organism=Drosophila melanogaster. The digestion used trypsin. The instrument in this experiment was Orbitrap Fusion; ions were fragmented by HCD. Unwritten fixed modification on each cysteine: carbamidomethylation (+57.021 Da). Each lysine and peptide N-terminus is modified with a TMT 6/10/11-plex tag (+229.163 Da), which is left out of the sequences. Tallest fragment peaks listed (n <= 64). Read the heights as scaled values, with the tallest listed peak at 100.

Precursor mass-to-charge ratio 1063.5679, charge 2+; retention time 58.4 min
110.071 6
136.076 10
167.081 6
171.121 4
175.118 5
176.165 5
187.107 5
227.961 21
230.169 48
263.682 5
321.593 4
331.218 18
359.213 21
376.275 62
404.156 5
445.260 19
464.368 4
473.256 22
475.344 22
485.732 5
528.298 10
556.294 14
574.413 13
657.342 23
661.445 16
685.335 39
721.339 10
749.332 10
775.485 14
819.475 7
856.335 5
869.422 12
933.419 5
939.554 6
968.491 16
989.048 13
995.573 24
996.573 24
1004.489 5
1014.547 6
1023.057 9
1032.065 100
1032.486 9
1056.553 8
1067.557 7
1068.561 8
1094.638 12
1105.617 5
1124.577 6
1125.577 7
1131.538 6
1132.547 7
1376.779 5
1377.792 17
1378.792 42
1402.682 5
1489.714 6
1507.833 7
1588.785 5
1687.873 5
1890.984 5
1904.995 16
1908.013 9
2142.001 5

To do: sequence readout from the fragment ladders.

Given a precursor m/z of 1063.5679 and a charge of 2+, the neutral mass equals 2125.121 Da.

y ions in order from the C-terminus, measured from water plus a proton (19.018):
y1 376.275: +357.257 = K(+229.16)
y2 475.344: +99.069 = V
y3 574.413: +99.069 = V
y4 661.445: +87.032 = S
y5 775.485: +114.040 = N
y7 995.573: +220.088 = perhaps G + Y (order unknown)
y8 1094.638: +99.065 = V
y 1377.792: +283.154 = a gap, not read here
Last y ion to whole peptide (MH+): 748.34 = a gap, not read here

Reading from the N-terminal end, the b series starts at a proton (1.007):
b1 359.213: +358.206 = E with the terminal +229.16
b2 473.256: +114.043 = N
b4 749.332: +276.076 = perhaps E + M(+15.99) (order unknown)
b6 933.419: +184.087 = perhaps P + S (order unknown)
b7 1032.486: +99.067 = V

Sequence with mass gaps: EN[276.076 Da][184.087 Da]VV[220.088 Da]NSVVK.

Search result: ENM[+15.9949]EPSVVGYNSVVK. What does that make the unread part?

276.076 = M[+15.9949]E (calculated 276.078)
184.087 = PS (calculated 184.085)
220.088 = GY (calculated 220.085)
Peptide mass: 2125.113 Da (calculated).

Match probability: 99%
Peaks accounted for: {"y1": 376.275, "tag ion": 230.169, "b4-CH4SO": 685.335, "y7+i": 996.573, "y7": 995.573, "y2": 475.344, "b2": 473.256, "b1": 359.213, "a2": 445.260, "a1": 331.218, "y11": 1377.792, "b7-CH4SO": 968.491, "y4": 661.445, "b3-CH4SO": 556.294, "y5": 775.485, "y3": 574.413, "b6-CH4SO": 869.422, "y8": 1094.638, "imm Y": 136.076, "b4": 749.332, "a4": 721.339, "b7": 1032.486, "b8-CH4SO+i": 1068.561, "b8-CH4SO": 1067.557, "b9-CH4SO+i": 1125.577, "b9-CH4SO": 1124.577, "b6": 933.419, "a7": 1004.489}